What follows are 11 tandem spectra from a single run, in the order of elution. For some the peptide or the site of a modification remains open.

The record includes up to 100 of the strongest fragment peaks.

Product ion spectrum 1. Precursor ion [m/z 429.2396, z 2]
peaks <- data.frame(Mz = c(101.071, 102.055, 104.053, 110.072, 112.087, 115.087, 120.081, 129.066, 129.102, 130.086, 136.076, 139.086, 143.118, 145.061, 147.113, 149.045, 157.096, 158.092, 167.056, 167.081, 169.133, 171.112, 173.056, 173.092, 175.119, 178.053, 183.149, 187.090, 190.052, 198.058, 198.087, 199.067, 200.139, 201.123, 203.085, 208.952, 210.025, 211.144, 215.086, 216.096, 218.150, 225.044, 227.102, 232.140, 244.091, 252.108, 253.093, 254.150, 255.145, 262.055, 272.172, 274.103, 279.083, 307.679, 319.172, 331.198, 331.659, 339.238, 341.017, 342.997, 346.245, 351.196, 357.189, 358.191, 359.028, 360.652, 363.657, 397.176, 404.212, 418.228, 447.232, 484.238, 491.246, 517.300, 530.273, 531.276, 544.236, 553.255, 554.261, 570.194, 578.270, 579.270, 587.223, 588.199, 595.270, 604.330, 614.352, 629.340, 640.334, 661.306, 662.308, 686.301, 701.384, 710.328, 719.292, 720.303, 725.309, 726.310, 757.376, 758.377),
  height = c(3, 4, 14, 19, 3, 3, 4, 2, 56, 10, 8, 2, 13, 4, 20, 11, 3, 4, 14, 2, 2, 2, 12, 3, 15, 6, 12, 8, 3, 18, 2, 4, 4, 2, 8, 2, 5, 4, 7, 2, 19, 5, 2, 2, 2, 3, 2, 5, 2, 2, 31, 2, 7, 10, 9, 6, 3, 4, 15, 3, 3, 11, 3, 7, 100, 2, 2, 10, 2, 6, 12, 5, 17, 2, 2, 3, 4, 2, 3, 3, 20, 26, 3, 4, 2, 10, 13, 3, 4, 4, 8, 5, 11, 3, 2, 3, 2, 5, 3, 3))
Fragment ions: y1 at 147.113; y2 at 218.150; y4 at 404.212; y5 at 491.246; y6 at 604.330; y7 at 701.384; y7^2+ at 351.196; b2 at 254.150; b6 at 640.334; y1-17 at 130.086; y2-18 at 200.139; y2-17 at 201.123; a1 at 129.102; a3 at 339.238; internal-SAD at 274.103; internal-PISAD at 484.238
Leading candidate: K[Formyl]PISADAK [0.75]; alternatively [Formyl]-KPISADAK [0.10]
Protein match: Four and a half LIM domains protein 1 (Fhl1, P97447); Position in protein: 45-52; Taxon: Mus musculus

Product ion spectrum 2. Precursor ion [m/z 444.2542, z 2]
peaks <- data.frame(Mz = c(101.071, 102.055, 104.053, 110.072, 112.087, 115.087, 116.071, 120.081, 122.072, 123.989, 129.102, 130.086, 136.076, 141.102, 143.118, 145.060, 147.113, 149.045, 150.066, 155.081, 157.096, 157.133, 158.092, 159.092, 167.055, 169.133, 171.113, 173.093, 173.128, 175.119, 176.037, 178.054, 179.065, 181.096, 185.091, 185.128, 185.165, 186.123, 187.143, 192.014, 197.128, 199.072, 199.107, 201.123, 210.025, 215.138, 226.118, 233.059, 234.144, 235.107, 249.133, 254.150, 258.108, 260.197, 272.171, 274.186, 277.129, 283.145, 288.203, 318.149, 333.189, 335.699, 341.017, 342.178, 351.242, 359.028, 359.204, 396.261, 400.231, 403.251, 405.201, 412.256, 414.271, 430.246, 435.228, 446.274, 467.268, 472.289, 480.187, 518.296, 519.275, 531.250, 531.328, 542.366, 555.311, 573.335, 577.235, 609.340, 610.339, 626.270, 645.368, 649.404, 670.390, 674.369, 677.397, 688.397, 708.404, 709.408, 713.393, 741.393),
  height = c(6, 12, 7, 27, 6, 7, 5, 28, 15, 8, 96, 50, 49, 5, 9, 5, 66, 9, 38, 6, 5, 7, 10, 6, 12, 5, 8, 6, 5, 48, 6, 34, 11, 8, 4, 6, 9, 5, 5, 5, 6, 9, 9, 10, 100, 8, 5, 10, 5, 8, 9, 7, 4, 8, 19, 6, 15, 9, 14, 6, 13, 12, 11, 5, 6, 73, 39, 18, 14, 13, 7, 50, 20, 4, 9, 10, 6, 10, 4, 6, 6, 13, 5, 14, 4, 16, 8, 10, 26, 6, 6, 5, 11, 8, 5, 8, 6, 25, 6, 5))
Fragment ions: y1 at 147.113; y2 at 260.197; y4 at 414.271; y5 at 542.366; b1 at 176.037; b2 at 233.059; b7 at 741.393; y1-18 at 129.102; y1-17 at 130.086; y4-18 at 396.261; b7-64 at 677.397; a3 at 318.149; prec-64^2+ at 412.256; M immonium at 104.053
Leading candidate: [Formyl]-M[Oxidation]GLKGPLK [0.40]

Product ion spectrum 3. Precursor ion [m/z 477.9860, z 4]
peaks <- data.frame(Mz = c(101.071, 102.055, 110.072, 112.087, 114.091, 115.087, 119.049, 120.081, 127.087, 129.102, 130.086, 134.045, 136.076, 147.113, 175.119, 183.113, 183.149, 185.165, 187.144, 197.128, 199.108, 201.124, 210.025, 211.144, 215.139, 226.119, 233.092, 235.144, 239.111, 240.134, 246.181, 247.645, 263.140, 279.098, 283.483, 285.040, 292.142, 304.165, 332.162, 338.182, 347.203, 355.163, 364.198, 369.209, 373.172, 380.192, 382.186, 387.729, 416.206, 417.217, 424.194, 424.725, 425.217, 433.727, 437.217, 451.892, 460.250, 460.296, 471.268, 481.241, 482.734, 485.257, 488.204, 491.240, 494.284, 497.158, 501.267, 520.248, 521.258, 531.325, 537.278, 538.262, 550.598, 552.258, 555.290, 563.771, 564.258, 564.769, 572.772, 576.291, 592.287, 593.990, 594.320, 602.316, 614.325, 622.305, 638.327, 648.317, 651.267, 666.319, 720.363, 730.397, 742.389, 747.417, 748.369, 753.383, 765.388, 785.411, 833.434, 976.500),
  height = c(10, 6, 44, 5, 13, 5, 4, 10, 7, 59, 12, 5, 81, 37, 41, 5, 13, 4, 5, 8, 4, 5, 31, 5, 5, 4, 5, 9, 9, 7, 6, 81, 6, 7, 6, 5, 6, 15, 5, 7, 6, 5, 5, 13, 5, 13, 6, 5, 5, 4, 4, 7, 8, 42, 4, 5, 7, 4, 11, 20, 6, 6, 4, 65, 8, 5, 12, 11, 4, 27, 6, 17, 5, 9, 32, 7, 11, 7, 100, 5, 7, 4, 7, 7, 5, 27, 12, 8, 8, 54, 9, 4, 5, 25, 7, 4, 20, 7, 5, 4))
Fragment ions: y1 at 175.119; y3 at 494.284; y3^2+ at 247.645; y5^2+ at 369.209; y6^2+ at 433.727; y7^2+ at 491.240; y8^2+ at 572.772; y8^3+ at 382.186; y9^2+ at 622.305; b3 at 380.192; b4 at 481.241; b5 at 538.262; b6 at 666.319; b7 at 765.388; y4-17 at 592.287; y6-18^2+ at 424.725; y6-17^2+ at 425.217; y8-18^2+ at 563.771; y8-17^2+ at 564.258; b5-18 at 520.248; b7-17 at 748.369; a1 at 114.091; a2 at 215.139; a6 at 638.327; internal-VY-28 at 235.144; internal-VY at 263.140; internal-YD at 279.098; internal-DEK-18 at 355.163; internal-DEK at 373.172; internal-HTGQ at 424.194; Q immonium at 101.071; E immonium at 102.055; H immonium at 110.072; R-17 immonium at 112.087; Y immonium at 136.076
Leading candidate: [Formyl]-ITHTGQVYDEKDYRR [0.65]; alternatively IT[Formyl]HTGQVYDEKDYRR [0.10]; alternatively ITHT[Formyl]GQVYDEKDYRR [0.10]
Protein match: NADH dehydrogenase [ubiquinone] iron-sulfur protein 6, mitochondrial (Ndufs6, P52503); Position in protein: 31-45; Taxon: Mus musculus

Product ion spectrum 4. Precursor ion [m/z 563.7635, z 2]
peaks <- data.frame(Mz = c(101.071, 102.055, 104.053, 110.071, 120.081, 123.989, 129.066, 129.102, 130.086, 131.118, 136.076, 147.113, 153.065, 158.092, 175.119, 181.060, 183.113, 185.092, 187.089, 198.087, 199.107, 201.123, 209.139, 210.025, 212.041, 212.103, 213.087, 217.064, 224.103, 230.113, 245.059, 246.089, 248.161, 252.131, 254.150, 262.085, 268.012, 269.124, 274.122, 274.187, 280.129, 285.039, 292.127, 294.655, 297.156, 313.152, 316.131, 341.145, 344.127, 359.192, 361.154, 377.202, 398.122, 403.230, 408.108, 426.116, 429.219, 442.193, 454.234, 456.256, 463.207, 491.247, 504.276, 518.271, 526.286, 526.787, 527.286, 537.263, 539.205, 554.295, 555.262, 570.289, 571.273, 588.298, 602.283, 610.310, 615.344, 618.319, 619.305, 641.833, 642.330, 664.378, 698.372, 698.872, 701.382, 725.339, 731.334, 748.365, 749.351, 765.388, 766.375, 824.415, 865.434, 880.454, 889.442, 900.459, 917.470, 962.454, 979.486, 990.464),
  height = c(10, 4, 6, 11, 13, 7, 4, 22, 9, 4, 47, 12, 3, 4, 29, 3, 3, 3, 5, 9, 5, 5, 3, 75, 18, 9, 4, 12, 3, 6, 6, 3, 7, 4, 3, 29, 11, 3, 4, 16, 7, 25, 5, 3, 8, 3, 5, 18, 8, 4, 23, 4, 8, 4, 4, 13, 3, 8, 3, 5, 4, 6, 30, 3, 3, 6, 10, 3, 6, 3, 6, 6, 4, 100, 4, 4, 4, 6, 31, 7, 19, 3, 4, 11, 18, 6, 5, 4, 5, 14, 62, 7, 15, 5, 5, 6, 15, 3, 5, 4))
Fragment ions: y1 at 175.119; y2 at 274.187; y3 at 403.230; y4 at 504.276; y5 at 619.305; y6 at 766.375; y7 at 865.434; y8 at 979.486; b2 at 262.085; b3 at 361.154; y1-17 at 158.092; y5-17 at 602.283; y6-18 at 748.365; y6-17 at 749.351; y8-17 at 962.454; b2-64 at 198.087; b2-17 at 245.059; b3-64 at 297.156; b3-17 at 344.127; E immonium at 102.055; M immonium at 104.053; F immonium at 120.081
Leading candidate: M[Oxidation]NVFN[Deamidated]TEVR [0.99]
Intensity explained: 30%; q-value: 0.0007; Protein match: Sarcoplasmic/endoplasmic reticulum calcium ATPase 1 (Atp2a1, Q8R429); Position in protein: 452-460; Taxon: Mus musculus; Order not fixed by the main ion series: none

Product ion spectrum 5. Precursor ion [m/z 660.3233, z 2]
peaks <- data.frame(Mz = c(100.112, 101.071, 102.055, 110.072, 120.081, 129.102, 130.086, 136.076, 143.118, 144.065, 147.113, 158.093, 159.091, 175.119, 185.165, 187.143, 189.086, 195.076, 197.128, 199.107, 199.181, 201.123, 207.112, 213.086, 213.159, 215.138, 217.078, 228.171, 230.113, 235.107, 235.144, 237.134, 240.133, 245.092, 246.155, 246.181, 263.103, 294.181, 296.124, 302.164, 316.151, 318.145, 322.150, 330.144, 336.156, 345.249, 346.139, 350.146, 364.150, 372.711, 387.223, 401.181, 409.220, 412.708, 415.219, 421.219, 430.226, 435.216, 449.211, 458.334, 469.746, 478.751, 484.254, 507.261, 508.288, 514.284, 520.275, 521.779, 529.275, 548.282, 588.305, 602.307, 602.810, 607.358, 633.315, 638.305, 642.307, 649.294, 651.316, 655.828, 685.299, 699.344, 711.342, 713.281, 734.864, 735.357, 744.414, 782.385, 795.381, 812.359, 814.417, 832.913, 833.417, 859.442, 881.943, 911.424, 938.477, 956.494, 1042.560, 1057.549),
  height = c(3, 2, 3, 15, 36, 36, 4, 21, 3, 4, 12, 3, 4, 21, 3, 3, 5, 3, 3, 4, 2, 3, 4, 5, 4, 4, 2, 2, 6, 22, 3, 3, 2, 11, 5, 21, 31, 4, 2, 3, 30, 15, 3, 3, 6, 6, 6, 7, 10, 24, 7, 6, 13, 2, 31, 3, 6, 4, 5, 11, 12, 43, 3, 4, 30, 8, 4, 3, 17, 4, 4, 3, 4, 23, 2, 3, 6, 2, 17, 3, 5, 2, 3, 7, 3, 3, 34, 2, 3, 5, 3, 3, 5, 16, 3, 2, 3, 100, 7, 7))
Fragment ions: y1 at 175.119; y2 at 246.155; y3 at 409.220; y4 at 508.288; y5 at 607.358; y6 at 744.414; y6^2+ at 372.711; y7 at 859.442; y7^2+ at 430.226; y8 at 956.494; y8^2+ at 478.751; y9 at 1057.549; y9^2+ at 529.275; y10^2+ at 602.810; b2 at 263.103; b3 at 364.150; b6 at 713.281; b7 at 812.359; b8 at 911.424; y1-17 at 158.093; y7-18^2+ at 421.219; y8-18 at 938.477; y8-18^2+ at 469.746; y9-18^2+ at 520.275; b2-18 at 245.092; b3-18 at 346.139; a2 at 235.107; a3 at 336.156; prec-18^2+ at 651.316; internal-TP at 199.107; internal-PD at 213.086; internal-HV at 237.134; internal-PDH at 350.146; internal-PDHV at 449.211; internal-PDHVV at 548.282; internal-PDHVVY at 711.342; H immonium at 110.072; F immonium at 120.081; Y immonium at 136.076
Leading candidate: [Formyl]-SFTPDHVVYAR [0.65]; alternatively S[Formyl]FTPDHVVYAR [0.20]
Protein match: Caveolae-associated protein 1 (Cavin1, O54724); Position in protein: 302-312; Taxon: Mus musculus

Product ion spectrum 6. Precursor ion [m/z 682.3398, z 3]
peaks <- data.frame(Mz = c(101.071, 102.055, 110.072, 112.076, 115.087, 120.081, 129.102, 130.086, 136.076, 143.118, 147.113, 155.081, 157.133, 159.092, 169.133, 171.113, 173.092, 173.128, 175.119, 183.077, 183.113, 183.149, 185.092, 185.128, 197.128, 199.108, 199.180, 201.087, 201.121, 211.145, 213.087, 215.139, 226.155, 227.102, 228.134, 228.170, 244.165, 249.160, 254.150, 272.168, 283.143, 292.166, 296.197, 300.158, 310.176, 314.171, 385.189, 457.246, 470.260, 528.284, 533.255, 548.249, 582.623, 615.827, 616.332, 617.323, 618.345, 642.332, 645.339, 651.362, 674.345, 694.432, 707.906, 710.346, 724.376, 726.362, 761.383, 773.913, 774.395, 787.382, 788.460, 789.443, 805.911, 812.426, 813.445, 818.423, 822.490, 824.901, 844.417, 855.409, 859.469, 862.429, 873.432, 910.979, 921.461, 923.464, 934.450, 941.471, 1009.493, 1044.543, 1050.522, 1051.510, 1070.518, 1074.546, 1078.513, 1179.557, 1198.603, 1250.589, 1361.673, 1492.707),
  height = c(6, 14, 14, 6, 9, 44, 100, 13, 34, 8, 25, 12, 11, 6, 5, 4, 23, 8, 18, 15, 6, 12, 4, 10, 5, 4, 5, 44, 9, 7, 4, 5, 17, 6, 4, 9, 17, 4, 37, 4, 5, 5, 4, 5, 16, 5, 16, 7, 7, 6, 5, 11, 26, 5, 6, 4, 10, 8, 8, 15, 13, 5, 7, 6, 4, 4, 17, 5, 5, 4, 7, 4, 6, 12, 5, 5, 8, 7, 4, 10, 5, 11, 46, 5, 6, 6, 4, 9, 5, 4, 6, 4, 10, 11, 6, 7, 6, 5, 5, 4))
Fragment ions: y1 at 147.113; y2 at 310.176; y3 at 457.246; y4 at 528.284; y5 at 642.332; y7 at 812.426; y8 at 941.471; y9 at 1070.518; y10 at 1198.603; y11 at 1361.673; y12 at 1492.707; y13^2+ at 824.901; y14^2+ at 873.432; y14^3+ at 582.623; b2 at 201.087; b3 at 300.158; y1-18 at 129.102; y1-17 at 130.086; y2-18 at 292.166; y8-18 at 923.464; b2-18 at 183.077; a1 at 102.055; a2 at 173.092; internal-PK[Formyl]M at 385.189; internal-PK[Formyl]MY at 548.249; F immonium at 120.081; Y immonium at 136.076
Leading candidate: EAVPK[Formyl]MYKEEGLNAFYK [0.90]
Intensity explained: 49%; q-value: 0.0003; Protein match: Solute carrier family 25 member 3 (Slc25a3, Q8VEM8); Position in protein: 197-213; Taxon: Mus musculus; Order not fixed by the main ion series: E1-A2, G11-L12

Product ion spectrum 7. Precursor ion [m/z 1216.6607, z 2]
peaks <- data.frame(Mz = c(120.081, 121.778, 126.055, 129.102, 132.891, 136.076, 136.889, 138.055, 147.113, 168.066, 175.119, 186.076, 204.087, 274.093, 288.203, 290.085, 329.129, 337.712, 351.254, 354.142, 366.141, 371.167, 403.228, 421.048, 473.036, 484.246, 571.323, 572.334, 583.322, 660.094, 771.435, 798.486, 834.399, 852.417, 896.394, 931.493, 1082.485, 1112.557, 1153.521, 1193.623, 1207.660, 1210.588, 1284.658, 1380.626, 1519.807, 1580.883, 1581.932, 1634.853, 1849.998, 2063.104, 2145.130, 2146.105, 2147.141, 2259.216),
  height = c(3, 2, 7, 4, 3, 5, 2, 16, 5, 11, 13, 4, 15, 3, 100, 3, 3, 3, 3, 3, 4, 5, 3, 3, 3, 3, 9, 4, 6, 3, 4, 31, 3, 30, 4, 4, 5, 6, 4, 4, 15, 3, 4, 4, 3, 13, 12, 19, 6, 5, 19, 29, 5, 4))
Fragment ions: y1 at 175.119; y2 at 288.203; y3 at 403.228; y5 at 571.323; y7 at 798.486; y15 at 1580.883; y18 at 1849.998; b3 at 371.167; b4 at 484.246; b5 at 583.322; b8 at 852.417; b11 at 1193.623; b15 at 1519.807; b16 at 1634.853; b18^2+ at 931.493; b21 at 2145.130; b3-17 at 354.142; b8-18 at 834.399; prec-18^2+ at 1207.660
Leading candidate: [Formyl]-ARDIVPGDIVEVAVGDKVPADIR [0.45]; alternatively [Formyl]-ARDIVPGDIVEVAVGDKVPADLR [0.45]

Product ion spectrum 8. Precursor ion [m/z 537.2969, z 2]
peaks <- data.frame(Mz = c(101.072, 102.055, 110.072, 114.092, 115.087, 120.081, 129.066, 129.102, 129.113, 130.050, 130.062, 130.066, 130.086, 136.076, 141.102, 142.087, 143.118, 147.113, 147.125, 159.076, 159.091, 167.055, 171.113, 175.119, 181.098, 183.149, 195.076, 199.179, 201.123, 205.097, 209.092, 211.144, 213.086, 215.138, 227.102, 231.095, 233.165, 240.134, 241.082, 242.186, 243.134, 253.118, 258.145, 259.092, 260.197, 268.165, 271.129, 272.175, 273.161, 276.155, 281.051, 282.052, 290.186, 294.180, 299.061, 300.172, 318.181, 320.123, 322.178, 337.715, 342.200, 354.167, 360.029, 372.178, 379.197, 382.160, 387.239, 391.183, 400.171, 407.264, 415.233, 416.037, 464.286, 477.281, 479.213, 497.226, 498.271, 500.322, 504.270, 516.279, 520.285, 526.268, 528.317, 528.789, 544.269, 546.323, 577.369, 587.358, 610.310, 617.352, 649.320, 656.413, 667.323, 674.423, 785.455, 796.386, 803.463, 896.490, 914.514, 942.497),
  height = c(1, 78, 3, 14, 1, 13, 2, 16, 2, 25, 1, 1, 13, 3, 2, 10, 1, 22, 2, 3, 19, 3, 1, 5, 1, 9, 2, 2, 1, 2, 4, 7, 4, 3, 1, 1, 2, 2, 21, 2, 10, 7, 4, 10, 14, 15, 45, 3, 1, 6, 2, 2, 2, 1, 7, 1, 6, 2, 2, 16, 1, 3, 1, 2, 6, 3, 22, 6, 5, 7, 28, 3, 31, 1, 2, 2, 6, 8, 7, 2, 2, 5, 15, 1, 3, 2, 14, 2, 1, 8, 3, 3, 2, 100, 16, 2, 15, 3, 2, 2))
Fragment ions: y1 at 147.113; y2 at 260.197; y3 at 407.264; y4 at 464.286; y5 at 577.369; y6 at 674.423; y6^2+ at 337.715; y7 at 803.463; b1 at 142.087; b2 at 271.129; b3 at 400.171; b4 at 497.226; b5 at 610.310; b6 at 667.323; y1-18 at 129.102; y1-17 at 130.086; y2-18 at 242.186; y7-18 at 785.455; b2-18 at 253.118; b3-18 at 382.160; b4-18 at 479.213; b6-18 at 649.320; b7-18 at 796.386; a1 at 114.092; a2 at 243.134; a3 at 372.178; prec-17^2+ at 528.789; internal-LG-28 at 143.118; internal-LG at 171.113; internal-PL-28 at 183.149; internal-GF at 205.097; internal-EP-18 at 209.092; internal-PL at 211.144; internal-EP at 227.102; internal-EE-18 at 241.082; internal-EE at 259.092; internal-PLG at 268.165; internal-LGF at 318.181; internal-PLGF at 415.233; internal-PLGFI at 528.317; E immonium at 102.055; F immonium at 120.081
Leading candidate: [Formyl]-LEEPLGFIK [0.40]

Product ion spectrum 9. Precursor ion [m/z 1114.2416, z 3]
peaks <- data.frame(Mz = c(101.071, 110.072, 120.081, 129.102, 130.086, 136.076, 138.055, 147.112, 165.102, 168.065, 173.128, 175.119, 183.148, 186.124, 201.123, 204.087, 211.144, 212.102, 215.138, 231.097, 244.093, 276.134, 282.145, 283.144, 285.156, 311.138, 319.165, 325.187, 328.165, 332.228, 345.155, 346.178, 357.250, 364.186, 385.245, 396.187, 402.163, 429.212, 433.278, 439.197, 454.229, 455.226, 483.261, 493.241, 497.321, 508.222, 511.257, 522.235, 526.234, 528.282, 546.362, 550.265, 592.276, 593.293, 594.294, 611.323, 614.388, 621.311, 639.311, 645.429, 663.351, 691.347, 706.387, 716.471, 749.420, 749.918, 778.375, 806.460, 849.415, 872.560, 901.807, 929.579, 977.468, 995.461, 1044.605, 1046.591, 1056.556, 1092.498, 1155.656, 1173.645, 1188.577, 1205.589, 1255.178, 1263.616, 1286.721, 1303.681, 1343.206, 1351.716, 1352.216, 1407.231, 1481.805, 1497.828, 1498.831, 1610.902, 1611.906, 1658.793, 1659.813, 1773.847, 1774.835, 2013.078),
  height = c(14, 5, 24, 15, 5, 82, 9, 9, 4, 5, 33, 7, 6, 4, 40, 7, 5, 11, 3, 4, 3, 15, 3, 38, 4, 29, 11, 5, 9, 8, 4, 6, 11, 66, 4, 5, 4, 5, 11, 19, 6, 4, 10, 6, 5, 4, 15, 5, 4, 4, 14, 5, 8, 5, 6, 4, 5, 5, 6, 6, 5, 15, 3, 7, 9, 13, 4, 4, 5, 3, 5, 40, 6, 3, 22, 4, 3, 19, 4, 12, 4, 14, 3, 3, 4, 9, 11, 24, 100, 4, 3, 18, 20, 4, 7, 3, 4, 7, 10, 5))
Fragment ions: y1 at 147.112; y3 at 332.228; y4 at 433.278; y5 at 546.362; y6 at 645.429; y7 at 716.471; y9 at 872.560; y10 at 929.579; y11 at 1044.605; y12 at 1173.645; y13 at 1286.721; y15 at 1497.828; y15^2+ at 749.420; y16 at 1610.902; y26^2+ at 1351.716; b2 at 201.123; b3 at 364.186; b4 at 511.257; b5 at 639.311; y1-18 at 129.102; y1-17 at 130.086; y12-18 at 1155.656; y26-17^2+ at 1343.206; y27-17^2+ at 1407.231; b3-18 at 346.178; b4-18 at 493.241; b5-18 at 621.311; a2 at 173.128; a4 at 483.261; a5 at 611.323; internal-LP-28 at 183.148; internal-GK at 186.124; internal-LP at 211.144; internal-PN at 212.102; internal-LT at 215.138; internal-QD at 244.093; internal-FQ at 276.134; internal-PPS at 282.145; internal-YF-28 at 283.144; internal-GGVA at 285.156; internal-YF at 311.138; internal-LPN at 325.187; internal-AVLT at 385.245; internal-SAQD at 402.163; internal-PPSF at 429.212; internal-YFQ at 439.197; internal-QDLP at 454.229; internal-PPSFY at 592.276; internal-PSFYV at 594.294; internal-PPSFYV at 691.347; Q immonium at 101.071; F immonium at 120.081; Y immonium at 136.076; y15^2+ isotope at 749.918; y15 isotope at 1498.831; y16 isotope at 1611.906
Leading candidate: SIYFQPPSFYVSAQDLPNIEN[Deamidated]GGVAVLTGKK [0.99]
Intensity explained: 69%; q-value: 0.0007; Protein match: Apoptosis-inducing factor 1, mitochondrial (Aifm1, Q9Z0X1); Position in protein: 201-231; Taxon: Mus musculus; Order not fixed by the main ion series: S1-I2, P6-D15, P17-N18, G23-V24, G29-K30

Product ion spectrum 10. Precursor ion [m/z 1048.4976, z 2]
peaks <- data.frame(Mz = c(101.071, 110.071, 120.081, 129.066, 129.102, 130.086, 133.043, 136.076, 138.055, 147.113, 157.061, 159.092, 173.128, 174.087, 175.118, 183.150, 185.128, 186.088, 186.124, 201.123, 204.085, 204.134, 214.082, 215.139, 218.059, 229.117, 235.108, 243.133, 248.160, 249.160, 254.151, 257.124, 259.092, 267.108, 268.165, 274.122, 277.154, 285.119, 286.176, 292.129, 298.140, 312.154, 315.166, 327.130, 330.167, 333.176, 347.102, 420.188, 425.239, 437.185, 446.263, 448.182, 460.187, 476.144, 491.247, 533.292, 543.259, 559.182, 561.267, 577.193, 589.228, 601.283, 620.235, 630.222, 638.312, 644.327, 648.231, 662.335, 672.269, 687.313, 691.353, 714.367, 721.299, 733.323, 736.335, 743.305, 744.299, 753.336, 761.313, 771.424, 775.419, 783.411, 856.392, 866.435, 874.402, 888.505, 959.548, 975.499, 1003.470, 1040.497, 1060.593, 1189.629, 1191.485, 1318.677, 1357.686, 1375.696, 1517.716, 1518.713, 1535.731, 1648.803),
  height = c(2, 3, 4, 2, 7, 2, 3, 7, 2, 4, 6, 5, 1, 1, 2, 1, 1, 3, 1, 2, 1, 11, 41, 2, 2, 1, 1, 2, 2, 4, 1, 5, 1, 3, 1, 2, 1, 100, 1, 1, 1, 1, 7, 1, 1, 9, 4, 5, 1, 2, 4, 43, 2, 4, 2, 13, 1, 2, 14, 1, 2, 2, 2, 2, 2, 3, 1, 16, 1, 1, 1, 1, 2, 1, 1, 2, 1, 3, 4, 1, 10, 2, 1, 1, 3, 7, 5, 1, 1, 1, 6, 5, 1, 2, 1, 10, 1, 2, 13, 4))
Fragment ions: y1 at 147.113; y2 at 204.134; y3 at 333.176; y4 at 446.263; y5 at 533.292; y6 at 662.335; y7 at 775.419; y8 at 888.505; y9 at 959.548; y10 at 1060.593; y11 at 1189.629; y12 at 1318.677; y13 at 1375.696; y14 at 1535.731; y15 at 1648.803; b2 at 157.061; b3 at 214.082; b4 at 285.119; b5 at 448.182; b6 at 561.267; b7 at 721.299; y1-18 at 129.102; y1-17 at 130.086; y2-18 at 186.124; y3-18 at 315.166; y6-18 at 644.327; y13-18 at 1357.686; y14-18 at 1517.716; b4-18 at 267.108; b6-18 at 543.259; a2 at 129.066; a3 at 186.088; a4 at 257.124; a5 at 420.188; internal-SI-28 at 173.128; internal-AL at 185.128; internal-SI at 201.123; internal-IE-28 at 215.139; internal-C[Carbamidomethyl]G at 218.059; internal-AY at 235.108; internal-IE at 243.133; internal-YI-28 at 249.160; internal-EE at 259.092; internal-TAL-18 at 268.165; internal-IC[Carbamidomethyl] at 274.122; internal-YI at 277.154; internal-TAL at 286.176; internal-GAY at 292.129; internal-IES-18 at 312.154; internal-IES at 330.167; internal-C[Carbamidomethyl]GE at 347.102; internal-YIC[Carbamidomethyl] at 437.185; internal-IC[Carbamidomethyl]GE at 460.187; internal-C[Carbamidomethyl]GEE at 476.144; C(cam) immonium at 133.043; Y immonium at 136.076; y14-18 isotope at 1518.713
Leading candidate: [Formyl]-GAGAYIC[Carbamidomethyl]GEETALIESIEGK [0.90]
Intensity explained: 84%; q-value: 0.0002; Protein match: NADH dehydrogenase [ubiquinone] flavoprotein 1, mitochondrial (Ndufv1, Q91YT0); Position in protein: 200-219; Taxon: Mus musculus; Order not fixed by the main ion series: G1-A2

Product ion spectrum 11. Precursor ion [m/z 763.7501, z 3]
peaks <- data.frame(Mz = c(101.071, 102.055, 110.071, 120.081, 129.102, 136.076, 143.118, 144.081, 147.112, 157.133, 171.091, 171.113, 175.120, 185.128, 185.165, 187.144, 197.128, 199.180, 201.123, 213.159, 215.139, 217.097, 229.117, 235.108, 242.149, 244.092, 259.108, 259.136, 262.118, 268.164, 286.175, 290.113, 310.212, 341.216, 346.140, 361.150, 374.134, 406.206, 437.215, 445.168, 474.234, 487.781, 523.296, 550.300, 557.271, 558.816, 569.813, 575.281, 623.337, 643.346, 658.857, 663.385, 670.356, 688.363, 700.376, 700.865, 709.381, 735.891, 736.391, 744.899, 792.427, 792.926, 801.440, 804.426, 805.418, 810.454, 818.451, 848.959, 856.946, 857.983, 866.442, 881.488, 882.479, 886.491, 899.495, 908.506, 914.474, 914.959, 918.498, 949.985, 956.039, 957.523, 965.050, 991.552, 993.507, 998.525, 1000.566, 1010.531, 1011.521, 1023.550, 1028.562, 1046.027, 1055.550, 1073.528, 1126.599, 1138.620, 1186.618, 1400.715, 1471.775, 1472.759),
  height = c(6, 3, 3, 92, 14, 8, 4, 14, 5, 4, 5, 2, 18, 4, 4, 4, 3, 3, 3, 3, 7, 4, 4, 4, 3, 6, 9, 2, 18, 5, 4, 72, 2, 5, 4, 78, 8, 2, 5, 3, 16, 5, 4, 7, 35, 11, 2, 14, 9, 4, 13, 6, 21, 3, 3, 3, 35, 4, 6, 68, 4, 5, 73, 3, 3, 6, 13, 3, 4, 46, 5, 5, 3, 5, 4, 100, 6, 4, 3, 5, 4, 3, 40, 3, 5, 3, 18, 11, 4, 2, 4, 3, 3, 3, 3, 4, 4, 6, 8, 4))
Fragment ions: y1 at 175.120; y7 at 818.451; y8^2+ at 487.781; y9^2+ at 523.296; y10^2+ at 558.816; y11^2+ at 623.337; y12^2+ at 658.857; y13^2+ at 709.381; y14^2+ at 744.899; y16^2+ at 857.983; y17^2+ at 908.506; y18^2+ at 965.050; y19^2+ at 1000.566; b3 at 290.113; b4 at 361.150; b5 at 474.234; b6 at 575.281; b7 at 688.363; b15 at 1471.775; b15^2+ at 736.391; b17^2+ at 848.959; y3-17 at 406.206; y8-17 at 957.523; y9-17 at 1028.562; y10-17^2+ at 550.300; y13-17 at 1400.715; y13-18^2+ at 700.376; y13-17^2+ at 700.865; y14-18^2+ at 735.891; y15-17^2+ at 792.926; y17-18^2+ at 899.495; y18-18^2+ at 956.039; y19-18^2+ at 991.552; b6-18 at 557.271; b7-18 at 670.356; b20-18^2+ at 998.525; a3 at 262.118; internal-GL-28 at 143.118; internal-AL-28 at 157.133; internal-GL at 171.113; internal-AL at 185.128; internal-LT-28 at 187.144; internal-LT-18 at 197.128; internal-LT at 215.139; internal-ALT-18 at 268.164; internal-ALT at 286.175; Q immonium at 101.071; E immonium at 102.055; F immonium at 120.081
Leading candidate: [Formyl]-GGFALTLLATAEAARPQGLFTR [0.90]
Intensity explained: 73%; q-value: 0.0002; Protein match: Junctophilin-2 (Jph2, Q9ET78); Position in protein: 195-216; Taxon: Mus musculus; Order not fixed by the main ion series: G1-F3, P16-Q17, G18-T21

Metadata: The origin of the sample is Mus musculus. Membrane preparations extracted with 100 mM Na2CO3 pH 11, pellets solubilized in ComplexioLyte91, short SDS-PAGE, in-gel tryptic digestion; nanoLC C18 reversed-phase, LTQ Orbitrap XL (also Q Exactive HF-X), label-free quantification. Conditions of this sample: genotype: wild type; material: skeletal muscle; extract: integral membrane fraction (carbonate-extracted); time: adult. Enzyme: trypsin.